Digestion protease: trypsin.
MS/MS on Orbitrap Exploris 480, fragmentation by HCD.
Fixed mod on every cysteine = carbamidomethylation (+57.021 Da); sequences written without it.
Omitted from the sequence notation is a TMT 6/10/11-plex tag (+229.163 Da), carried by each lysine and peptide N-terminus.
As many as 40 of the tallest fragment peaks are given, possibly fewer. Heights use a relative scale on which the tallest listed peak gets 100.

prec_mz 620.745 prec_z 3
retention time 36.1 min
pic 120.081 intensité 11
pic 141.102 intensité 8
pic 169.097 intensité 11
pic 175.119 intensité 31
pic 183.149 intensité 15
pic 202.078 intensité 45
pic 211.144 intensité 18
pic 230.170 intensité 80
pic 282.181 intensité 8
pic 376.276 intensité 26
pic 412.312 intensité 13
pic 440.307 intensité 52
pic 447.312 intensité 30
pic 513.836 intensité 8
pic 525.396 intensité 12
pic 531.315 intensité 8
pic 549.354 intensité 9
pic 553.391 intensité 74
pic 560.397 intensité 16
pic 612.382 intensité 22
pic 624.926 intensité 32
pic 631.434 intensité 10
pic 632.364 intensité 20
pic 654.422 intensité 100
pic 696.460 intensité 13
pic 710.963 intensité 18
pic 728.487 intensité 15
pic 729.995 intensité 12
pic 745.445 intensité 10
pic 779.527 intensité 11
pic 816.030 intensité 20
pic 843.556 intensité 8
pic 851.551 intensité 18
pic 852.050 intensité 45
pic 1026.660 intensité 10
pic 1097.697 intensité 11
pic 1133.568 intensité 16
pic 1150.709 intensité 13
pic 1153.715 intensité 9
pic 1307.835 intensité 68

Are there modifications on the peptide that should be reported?
No reportable modification.

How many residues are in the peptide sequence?
Its length is 13 residues.

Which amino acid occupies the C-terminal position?
Arginine (R)

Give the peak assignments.
175.12 (y1), 183.15 (int(IP-CO)), 211.14 (int(IP)), 230.17 (cleaved tag), 282.18 (int(PIA)), 412.31 (a2), 440.31 (b2), 513.84 (y7²⁺), 525.40 (a3), 549.35 (y8²⁺), 553.39 (b3), 612.38 (y5), 624.93 (b8²⁺), 654.42 (y10²⁺), 696.46 (int(PIAGK)), 710.96 (y11²⁺), 730.00 (b10²⁺), 779.53 (b11²⁺), 843.56 (b12²⁺), 1026.66 (y7), 1097.70 (y8), 1307.84 (y10)

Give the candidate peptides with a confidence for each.
PLIPIAGKPIVQR - firm